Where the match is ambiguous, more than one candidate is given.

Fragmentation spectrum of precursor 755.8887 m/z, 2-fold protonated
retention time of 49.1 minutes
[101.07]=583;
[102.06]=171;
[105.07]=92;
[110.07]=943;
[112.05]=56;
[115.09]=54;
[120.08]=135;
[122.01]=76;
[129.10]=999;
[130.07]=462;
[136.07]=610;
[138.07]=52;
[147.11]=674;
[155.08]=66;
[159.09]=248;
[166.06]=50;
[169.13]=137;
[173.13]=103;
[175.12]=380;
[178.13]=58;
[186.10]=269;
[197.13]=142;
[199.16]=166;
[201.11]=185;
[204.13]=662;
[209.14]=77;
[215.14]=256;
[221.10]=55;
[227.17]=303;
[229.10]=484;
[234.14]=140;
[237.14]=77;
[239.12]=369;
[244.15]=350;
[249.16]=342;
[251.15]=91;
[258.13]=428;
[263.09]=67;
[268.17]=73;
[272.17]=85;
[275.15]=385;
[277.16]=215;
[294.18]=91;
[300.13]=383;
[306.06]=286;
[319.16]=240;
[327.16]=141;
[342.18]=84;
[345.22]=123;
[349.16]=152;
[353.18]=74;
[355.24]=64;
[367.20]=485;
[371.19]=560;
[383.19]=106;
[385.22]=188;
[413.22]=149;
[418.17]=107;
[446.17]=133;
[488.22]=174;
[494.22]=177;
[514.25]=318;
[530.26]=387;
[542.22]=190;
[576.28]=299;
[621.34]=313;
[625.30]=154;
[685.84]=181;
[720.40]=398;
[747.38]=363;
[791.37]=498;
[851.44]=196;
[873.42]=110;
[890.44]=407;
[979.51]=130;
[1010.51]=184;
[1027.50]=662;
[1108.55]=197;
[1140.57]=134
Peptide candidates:
1. LEQLHVMQEQQK (99%)
Elemental formula: C64H107N19O21S; Precursor error: +1.2 ppm; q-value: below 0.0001; Neutral mass: 1509.763 Da; Residues the ladder does not order: L1-Q3
Peak identities:
imm H: 110.07
y1: 147.11
y8: 1027.50
imm Q: 101.07
b3: 371.19
y6: 791.37
y7: 890.44
b6: 720.40
p-NH3++: 747.38
y8++: 514.25
b5: 621.34
a2: 215.14
b9: 1108.55
b7: 851.44
y3-H2O: 385.22
VMQE internal: 488.22
imm E: 102.06
y9: 1140.57
b8: 979.51
y7-NH3: 873.42
b3-H2O: 353.18

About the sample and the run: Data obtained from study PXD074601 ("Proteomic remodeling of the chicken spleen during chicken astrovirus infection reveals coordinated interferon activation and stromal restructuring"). Sampled organism(s): Gallus gallus. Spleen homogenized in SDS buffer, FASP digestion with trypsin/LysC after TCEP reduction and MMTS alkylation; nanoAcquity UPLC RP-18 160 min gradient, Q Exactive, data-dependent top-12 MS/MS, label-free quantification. Experimental condition: strain: specific-pathogen-free White Leghorn; material: spleen; time: 4 days post-infection. Enzyme: trypsin. The mass spectrometer used for acquisition was Q Exactive.